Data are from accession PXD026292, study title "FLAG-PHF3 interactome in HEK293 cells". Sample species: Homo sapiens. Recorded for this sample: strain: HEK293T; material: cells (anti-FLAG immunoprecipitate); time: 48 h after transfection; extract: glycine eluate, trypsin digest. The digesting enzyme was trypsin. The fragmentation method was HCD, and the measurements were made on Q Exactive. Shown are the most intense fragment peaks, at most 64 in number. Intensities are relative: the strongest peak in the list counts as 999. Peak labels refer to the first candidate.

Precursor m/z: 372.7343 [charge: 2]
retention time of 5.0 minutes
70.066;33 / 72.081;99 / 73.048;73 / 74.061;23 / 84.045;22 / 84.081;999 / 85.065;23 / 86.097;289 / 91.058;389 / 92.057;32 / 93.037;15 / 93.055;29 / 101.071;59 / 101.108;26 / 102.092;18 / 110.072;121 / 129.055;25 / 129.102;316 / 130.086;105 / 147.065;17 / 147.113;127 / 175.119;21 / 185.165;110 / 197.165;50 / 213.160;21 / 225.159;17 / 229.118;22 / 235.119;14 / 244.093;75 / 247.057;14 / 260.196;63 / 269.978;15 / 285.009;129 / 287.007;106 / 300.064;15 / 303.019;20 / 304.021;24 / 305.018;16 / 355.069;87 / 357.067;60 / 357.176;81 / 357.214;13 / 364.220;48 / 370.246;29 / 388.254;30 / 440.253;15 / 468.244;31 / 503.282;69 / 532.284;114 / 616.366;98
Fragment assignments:
147.113: y1 +K
388.254: y4 +GLA
503.282: y5 +D
616.366: y6 +L
357.214: b3 +KLD
129.102: y1-H2O
130.086: y1-NH3
370.246: y4-H2O
225.159: b2-NH3
101.108: a1
364.220: precursor-NH3²⁺
84.081: immonium K-NH3
86.097: immonium L/I
ID: KLDGLAK
Confidence: 65%
Runners-up: EVKGALK [15%]; KDILGAK [5%]; KLDGALK [5%]